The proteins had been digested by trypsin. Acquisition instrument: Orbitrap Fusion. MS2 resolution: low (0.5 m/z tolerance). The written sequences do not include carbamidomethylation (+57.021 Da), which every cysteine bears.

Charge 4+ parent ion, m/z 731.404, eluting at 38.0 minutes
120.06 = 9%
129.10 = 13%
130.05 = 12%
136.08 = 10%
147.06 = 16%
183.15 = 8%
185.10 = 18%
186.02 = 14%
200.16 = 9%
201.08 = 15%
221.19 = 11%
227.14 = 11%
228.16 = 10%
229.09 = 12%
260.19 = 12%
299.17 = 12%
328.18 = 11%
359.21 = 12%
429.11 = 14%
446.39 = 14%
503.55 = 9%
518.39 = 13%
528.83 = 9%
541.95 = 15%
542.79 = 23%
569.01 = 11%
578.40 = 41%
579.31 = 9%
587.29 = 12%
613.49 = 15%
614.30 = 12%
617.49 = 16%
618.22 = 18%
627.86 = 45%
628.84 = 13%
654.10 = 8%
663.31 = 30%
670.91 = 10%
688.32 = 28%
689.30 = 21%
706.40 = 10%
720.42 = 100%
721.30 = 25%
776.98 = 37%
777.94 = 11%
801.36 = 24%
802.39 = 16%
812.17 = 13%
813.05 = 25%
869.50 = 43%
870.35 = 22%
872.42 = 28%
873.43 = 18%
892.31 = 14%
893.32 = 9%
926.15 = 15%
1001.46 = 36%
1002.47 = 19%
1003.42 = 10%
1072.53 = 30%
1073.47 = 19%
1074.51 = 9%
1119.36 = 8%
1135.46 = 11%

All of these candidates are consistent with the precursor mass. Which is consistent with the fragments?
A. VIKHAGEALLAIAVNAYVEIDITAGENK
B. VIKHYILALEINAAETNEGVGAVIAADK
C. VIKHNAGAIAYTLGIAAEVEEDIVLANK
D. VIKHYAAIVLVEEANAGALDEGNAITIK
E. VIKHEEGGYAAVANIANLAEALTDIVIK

E.

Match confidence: secure, 99%
Annotated peaks:
720.42 → b14(2+)
627.86 → b12(2+)
869.50 → b17(2+)
578.40 → b11(2+)
776.98 → b15(2+)
1001.46 → y9
663.31 → b13(2+)
1072.53 → y10
688.32 → y6
872.42 → y8
801.36 → y7
542.79 → b10(2+)
1002.47 → y9 iso1
1073.47 → y10 iso1
873.43 → y8 iso1
185.10 → a2
147.06 → y1
926.15 → b18(2+) or b27(3+)
359.21 → y3
260.19 → y2
587.29 → y5
136.08 → Imm-Y